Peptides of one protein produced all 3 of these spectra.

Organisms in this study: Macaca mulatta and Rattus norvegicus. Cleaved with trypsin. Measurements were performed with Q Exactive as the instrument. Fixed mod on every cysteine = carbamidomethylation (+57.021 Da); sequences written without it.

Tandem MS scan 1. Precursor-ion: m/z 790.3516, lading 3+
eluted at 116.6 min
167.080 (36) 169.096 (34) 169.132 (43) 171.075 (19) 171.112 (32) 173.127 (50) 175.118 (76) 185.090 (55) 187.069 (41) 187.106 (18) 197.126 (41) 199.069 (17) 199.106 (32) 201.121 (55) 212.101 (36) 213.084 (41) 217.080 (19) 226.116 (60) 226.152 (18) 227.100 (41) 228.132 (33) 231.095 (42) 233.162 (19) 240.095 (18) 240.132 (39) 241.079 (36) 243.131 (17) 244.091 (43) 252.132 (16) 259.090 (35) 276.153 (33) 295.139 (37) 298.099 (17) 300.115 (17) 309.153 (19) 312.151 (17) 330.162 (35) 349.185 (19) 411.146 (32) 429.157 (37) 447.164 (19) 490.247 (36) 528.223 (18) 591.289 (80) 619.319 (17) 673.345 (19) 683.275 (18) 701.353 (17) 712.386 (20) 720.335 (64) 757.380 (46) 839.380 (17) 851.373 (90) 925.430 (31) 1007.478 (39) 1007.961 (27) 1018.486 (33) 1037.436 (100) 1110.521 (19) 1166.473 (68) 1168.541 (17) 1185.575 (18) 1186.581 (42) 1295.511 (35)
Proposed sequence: ESTEVQSLSLEEGEMETDVEK - probable
Explained peaks:
167.080 (36)(?) 169.096 (34)(?) 169.132 (43)(?) 171.075 (19)(?) 171.112 (32)(?) 173.127 (50)(?) 175.118 (76)(?) 185.090 (55)(?) 187.069 (41)(?) 187.106 (18)(?) 197.126 (41)(?) 199.069 (17)(b2-H2O) 199.106 (32)(?) 201.121 (55)(?) 212.101 (36)(?) 213.084 (41)(?) 217.080 (19)(b2) 226.116 (60)(?) 226.152 (18)(?) 227.100 (41)(?) 228.132 (33)(?) 231.095 (42)(?) 233.162 (19)(?) 240.095 (18)(?) 240.132 (39)(?) 241.079 (36)(?) 243.131 (17)(?) 244.091 (43)(?) 252.132 (16)(?) 259.090 (35)(?) 276.153 (33)(y2) 295.139 (37)(?) 298.099 (17)(?) 300.115 (17)(b3-H2O) 309.153 (19)(?) 312.151 (17)(internal-TEV-H2O) 330.162 (35)(internal-TEV) 349.185 (19)(?) 411.146 (32)(?) 429.157 (37)(b4-H2O) 447.164 (19)(b4) 490.247 (36)(y4) 528.223 (18)(b5-H2O) 591.289 (80)(y5) 619.319 (17)(?) 673.345 (19)(?) 683.275 (18)(?) 701.353 (17)(?) 712.386 (20)(?) 720.335 (64)(y6) 757.380 (46)(?) 839.380 (17)(y15-H2O²⁺) 851.373 (90)(y7) 925.430 (31)(?) 1007.478 (39)(?) 1007.961 (27)(?) 1018.486 (33)(?) 1037.436 (100)(y9) 1110.521 (19)(?) 1166.473 (68)(y10) 1168.541 (17)(?) 1185.575 (18)(?) 1186.581 (42)(?) 1295.511 (35)(y11)

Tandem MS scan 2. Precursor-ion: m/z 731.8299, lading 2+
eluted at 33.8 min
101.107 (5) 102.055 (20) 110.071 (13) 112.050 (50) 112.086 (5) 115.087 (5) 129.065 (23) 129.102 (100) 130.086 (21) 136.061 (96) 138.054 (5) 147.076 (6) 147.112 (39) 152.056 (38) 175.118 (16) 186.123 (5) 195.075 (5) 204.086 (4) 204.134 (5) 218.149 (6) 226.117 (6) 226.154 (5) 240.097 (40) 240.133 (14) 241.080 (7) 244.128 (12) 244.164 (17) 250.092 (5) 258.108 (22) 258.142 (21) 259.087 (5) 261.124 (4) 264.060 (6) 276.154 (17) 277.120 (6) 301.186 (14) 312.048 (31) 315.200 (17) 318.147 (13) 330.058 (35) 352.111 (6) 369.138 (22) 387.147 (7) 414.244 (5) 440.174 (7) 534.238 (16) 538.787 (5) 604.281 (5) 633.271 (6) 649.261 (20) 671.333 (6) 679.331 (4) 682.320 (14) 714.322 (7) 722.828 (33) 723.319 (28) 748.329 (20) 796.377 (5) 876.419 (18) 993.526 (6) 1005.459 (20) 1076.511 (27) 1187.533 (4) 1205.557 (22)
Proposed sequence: EQEAEKVDEEEK - secure
Explained peaks:
101.107 (5)(immonium K) 102.055 (20)(a1) 110.071 (13)(?) 112.050 (50)(?) 112.086 (5)(?) 115.087 (5)(?) 129.065 (23)(?) 129.102 (100)(y1-H2O) 130.086 (21)(y1-NH3) 136.061 (96)(?) 138.054 (5)(?) 147.076 (6)(?) 147.112 (39)(y1) 152.056 (38)(?) 175.118 (16)(?) 186.123 (5)(?) 195.075 (5)(?) 204.086 (4)(?) 204.134 (5)(?) 218.149 (6)(?) 226.117 (6)(?) 226.154 (5)(?) 240.097 (40)(b2-H2O) 240.133 (14)(?) 241.080 (7)(b2-NH3) 244.128 (12)(?) 244.164 (17)(?) 250.092 (5)(?) 258.108 (22)(b2) 258.142 (21)(y2-H2O) 259.087 (5)(?) 261.124 (4)(?) 264.060 (6)(?) 276.154 (17)(y2) 277.120 (6)(?) 301.186 (14)(?) 312.048 (31)(?) 315.200 (17)(?) 318.147 (13)(?) 330.058 (35)(?) 352.111 (6)(?) 369.138 (22)(b3-H2O) 387.147 (7)(b3) 414.244 (5)(?) 440.174 (7)(b4-H2O) 534.238 (16)(y4) 538.787 (5)(?) 604.281 (5)(?) 633.271 (6)(?) 649.261 (20)(y5) 671.333 (6)(?) 679.331 (4)(?) 682.320 (14)(?) 714.322 (7)(?) 722.828 (33)(p-H2O²⁺) 723.319 (28)(p-NH3²⁺) 748.329 (20)(y6) 796.377 (5)(b7-H2O) 876.419 (18)(y7) 993.526 (6)(?) 1005.459 (20)(y8) 1076.511 (27)(y9) 1187.533 (4)(y10-H2O) 1205.557 (22)(y10)

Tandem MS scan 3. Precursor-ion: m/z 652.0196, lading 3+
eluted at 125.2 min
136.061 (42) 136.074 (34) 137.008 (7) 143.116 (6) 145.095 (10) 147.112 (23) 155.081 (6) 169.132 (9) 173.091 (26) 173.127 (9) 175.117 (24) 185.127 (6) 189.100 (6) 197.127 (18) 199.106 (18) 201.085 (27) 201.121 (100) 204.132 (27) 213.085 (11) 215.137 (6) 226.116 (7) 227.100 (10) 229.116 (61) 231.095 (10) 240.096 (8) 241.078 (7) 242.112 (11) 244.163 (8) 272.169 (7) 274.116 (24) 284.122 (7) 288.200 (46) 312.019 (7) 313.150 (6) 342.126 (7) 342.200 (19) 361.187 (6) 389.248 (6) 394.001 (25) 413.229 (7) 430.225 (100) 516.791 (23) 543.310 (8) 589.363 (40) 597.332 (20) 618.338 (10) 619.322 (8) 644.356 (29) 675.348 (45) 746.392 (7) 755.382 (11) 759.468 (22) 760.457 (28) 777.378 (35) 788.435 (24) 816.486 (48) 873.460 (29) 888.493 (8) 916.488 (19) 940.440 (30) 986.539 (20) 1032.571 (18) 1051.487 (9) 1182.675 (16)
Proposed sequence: DIIAEETPVLTQTLPEGK - secure
Explained peaks:
136.061 (42)(?) 136.074 (34)(?) 137.008 (7)(?) 143.116 (6)(?) 145.095 (10)(?) 147.112 (23)(y1) 155.081 (6)(?) 169.132 (9)(?) 173.091 (26)(?) 173.127 (9)(?) 175.117 (24)(?) 185.127 (6)(?) 189.100 (6)(?) 197.127 (18)(?) 199.106 (18)(?) 201.085 (27)(?) 201.121 (100)(a2) 204.132 (27)(y2) 213.085 (11)(?) 215.137 (6)(?) 226.116 (7)(?) 227.100 (10)(?) 229.116 (61)(b2) 231.095 (10)(?) 240.096 (8)(?) 241.078 (7)(?) 242.112 (11)(?) 244.163 (8)(?) 272.169 (7)(?) 274.116 (24)(?) 284.122 (7)(internal-PEG) 288.200 (46)(?) 312.019 (7)(?) 313.150 (6)(?) 342.126 (7)(?) 342.200 (19)(b3) 361.187 (6)(?) 389.248 (6)(?) 394.001 (25)(?) 413.229 (7)(?) 430.225 (100)(y4) 516.791 (23)(?) 543.310 (8)(y5) 589.363 (40)(?) 597.332 (20)(?) 618.338 (10)(?) 619.322 (8)(?) 644.356 (29)(y6) 675.348 (45)(?) 746.392 (7)(?) 755.382 (11)(y7-NH3) 759.468 (22)(?) 760.457 (28)(?) 777.378 (35)(?) 788.435 (24)(?) 816.486 (48)(?) 873.460 (29)(y8) 888.493 (8)(?) 916.488 (19)(?) 940.440 (30)(?) 986.539 (20)(y9) 1032.571 (18)(?) 1051.487 (9)(?) 1182.675 (16)(?)

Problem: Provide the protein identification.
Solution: A-kinase anchor protein 12 (Akap12, Q5QD51, Rattus norvegicus).